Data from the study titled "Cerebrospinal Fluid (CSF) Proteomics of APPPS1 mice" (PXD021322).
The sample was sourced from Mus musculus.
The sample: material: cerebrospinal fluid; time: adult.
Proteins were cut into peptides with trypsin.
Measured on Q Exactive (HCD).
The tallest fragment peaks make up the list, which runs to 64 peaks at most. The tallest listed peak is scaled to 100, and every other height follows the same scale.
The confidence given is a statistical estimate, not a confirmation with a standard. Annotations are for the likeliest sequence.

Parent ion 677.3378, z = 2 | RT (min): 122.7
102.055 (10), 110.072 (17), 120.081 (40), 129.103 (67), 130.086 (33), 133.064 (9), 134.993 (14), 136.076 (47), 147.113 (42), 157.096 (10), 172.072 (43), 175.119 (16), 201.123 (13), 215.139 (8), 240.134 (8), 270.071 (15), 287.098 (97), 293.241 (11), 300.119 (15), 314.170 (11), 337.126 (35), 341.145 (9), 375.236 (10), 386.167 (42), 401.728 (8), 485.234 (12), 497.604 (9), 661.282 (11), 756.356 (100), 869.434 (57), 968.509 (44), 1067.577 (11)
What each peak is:
  147.11 y1 +K
  756.36 y6
  869.43 y7 +I
  968.51 y8 +V
  1067.58 y9 +V
  172.07 b2 +NG
  287.10 b3 +D
  386.17 b4 +V
  485.23 b5 +V
  129.10 y1-H2O
  130.09 y1-NH3
  270.07 b3-NH3
  300.12 int. PSD
  314.17 int. DVV
  120.08 F immonium
  136.08 Y immonium
Plausible peptides:
1. NGDVVIPSDYFK	very high, 99%
Monoisotopic mass: 1352.6612 Da
Precursor error: -0.1 ppm
Cleavages seen: 6 of 11
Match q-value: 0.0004
Source protein: Neogenin (Neo1, P97798)
Measured neutral mass: 1352.661 Da